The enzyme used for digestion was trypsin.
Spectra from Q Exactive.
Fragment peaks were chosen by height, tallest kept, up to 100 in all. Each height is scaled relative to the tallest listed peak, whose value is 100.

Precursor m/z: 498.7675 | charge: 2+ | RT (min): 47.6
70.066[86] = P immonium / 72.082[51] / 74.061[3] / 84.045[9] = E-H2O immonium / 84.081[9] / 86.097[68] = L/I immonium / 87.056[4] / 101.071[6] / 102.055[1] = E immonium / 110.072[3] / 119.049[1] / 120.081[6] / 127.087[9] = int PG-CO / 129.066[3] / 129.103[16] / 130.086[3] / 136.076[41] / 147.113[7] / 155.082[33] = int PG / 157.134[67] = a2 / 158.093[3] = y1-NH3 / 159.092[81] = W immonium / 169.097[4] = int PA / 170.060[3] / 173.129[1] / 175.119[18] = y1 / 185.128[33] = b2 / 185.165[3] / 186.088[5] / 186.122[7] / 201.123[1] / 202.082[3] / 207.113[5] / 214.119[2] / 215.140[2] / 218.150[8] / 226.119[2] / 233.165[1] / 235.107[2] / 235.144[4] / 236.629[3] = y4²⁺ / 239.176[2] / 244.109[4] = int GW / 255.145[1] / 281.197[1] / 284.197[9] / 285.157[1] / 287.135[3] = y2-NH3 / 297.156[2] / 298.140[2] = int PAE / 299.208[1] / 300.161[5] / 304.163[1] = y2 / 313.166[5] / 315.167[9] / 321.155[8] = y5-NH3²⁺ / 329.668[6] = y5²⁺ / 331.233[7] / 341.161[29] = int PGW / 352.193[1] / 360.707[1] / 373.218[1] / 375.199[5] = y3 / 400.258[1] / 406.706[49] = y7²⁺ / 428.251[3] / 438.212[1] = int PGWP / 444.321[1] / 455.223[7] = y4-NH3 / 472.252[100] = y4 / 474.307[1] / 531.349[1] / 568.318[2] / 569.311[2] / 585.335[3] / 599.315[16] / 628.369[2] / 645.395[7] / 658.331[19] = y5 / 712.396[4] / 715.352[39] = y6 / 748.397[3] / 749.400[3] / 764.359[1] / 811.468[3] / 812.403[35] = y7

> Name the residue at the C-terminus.
Arginine, i.e. R.

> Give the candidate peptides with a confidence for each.
AIPGWPAER
Match probability: 99%
Probable second peptide in the scan: GKITGQYVNSILAK (3+), giving 147.113 is y1, 186.122 is b2, 218.150 is y2, 299.208 is b3, 331.233 is y3, 400.258 is b4, 444.321 is y4, 531.349 is y5, 585.335 is b6, 645.395 is y6, 748.397 is b7